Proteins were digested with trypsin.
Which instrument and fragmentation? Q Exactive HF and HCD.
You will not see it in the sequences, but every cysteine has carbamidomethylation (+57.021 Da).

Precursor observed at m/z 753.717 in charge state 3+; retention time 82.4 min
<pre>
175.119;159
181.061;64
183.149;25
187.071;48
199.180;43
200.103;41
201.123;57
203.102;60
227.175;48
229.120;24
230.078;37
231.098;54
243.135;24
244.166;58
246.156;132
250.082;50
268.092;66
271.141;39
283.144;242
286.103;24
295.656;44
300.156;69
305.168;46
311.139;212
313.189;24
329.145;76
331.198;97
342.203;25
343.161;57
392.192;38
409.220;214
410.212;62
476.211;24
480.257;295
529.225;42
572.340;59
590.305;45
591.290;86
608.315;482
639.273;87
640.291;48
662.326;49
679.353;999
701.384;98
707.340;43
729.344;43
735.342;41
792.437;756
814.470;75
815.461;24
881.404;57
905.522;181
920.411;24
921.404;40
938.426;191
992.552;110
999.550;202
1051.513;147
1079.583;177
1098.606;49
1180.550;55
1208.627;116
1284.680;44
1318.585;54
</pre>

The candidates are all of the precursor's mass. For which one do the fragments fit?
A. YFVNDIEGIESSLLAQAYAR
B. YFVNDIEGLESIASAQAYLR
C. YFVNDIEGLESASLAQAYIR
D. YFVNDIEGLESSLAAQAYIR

Best fit: A
How many b and y ions match? 18 for A, 11 for B, 11 for C and 13 for D.

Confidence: confident
Peaks accounted for: y_1 at 175.119; y_2 at 246.156; y_3 at 409.220; y_4 at 480.257; y_5 at 608.315; y_6 at 679.353; y_7 at 792.437; y_8 at 905.522; y_9 at 992.552; y_10 at 1079.583; y_11 at 1208.627; b_2 at 311.139; b_3 at 410.212; b_5 at 639.273; b_7 at 881.404; b_8 at 938.426; b_9 at 1051.513; b_10 at 1180.550; y_5-NH3 at 591.290; y_6-NH3 at 662.326; b_6-NH3 at 735.342; b_8-H2O at 920.411; b_8-NH3 at 921.404; a_2 at 283.144; int(EG) at 187.071; int(LL-CO) at 199.180; int(AQ) at 200.103; int(SL) at 201.123; int(LL) at 227.175; int(DI) at 229.120; int(ND) at 230.078; int(IE) at 243.135; int(AQA) at 271.141; int(IEG) at 300.156; int(LAQ) at 313.189; int(VND) at 329.145; int(NDI) at 343.161; int(FVND) at 476.211